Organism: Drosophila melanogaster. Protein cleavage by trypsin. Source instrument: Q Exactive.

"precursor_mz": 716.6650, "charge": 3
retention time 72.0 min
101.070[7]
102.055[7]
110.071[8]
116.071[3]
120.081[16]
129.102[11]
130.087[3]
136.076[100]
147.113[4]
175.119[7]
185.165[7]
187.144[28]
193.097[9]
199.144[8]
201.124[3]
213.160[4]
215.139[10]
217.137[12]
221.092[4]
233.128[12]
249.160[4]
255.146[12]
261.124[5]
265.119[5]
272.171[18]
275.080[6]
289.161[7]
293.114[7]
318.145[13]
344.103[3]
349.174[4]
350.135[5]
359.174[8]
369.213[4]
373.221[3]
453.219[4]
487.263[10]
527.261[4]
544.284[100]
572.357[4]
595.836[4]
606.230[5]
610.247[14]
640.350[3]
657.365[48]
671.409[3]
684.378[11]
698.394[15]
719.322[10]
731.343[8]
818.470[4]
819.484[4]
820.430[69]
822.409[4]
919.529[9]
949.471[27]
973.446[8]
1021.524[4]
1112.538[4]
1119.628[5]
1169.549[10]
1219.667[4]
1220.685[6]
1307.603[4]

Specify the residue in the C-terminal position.
Arginine (R).

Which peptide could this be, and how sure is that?
MINC(cam)SLPYGYEYLGNTPR
Match confidence: secure, 99%
Alternative assignments: none close

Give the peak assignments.
102.055 is immonium E; 136.076 is immonium Y; 175.119 is y1; 193.097 is int(YG-CO); 201.124 is int(SL); 217.137 is a2; 221.092 is int(YG); 233.128 is int(PY-CO); 255.146 is y2-NH3; 261.124 is int(PY); 265.119 is int(YE-CO); 272.171 is y2; 275.080 is int(NC(cam)); 293.114 is int(YE); 318.145 is int(PYG); 350.135 is int(GYE); 359.174 is b3; 373.221 is y3; 487.263 is y4; 527.261 is y5-NH3; 544.284 is y5; 606.230 is b5; 610.247 is int(PYGYE); 657.365 is y6; 719.322 is b6; 820.430 is y7; 949.471 is y8; 1112.538 is y9; 1169.549 is y10

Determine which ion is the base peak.
The signal at m/z 544.284 corresponds to y5, namely the last 5 residues (GNTPR), charge 1+.

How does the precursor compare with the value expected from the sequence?
The calculated value is m/z 716.6678, and the resulting error is -3.9 ppm.

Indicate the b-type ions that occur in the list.
b3, b5 and b6.

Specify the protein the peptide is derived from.
Dynein axonemal heavy chain 7 (Dhc36C, A0A6H2EJG3), residues 1274 to 1291.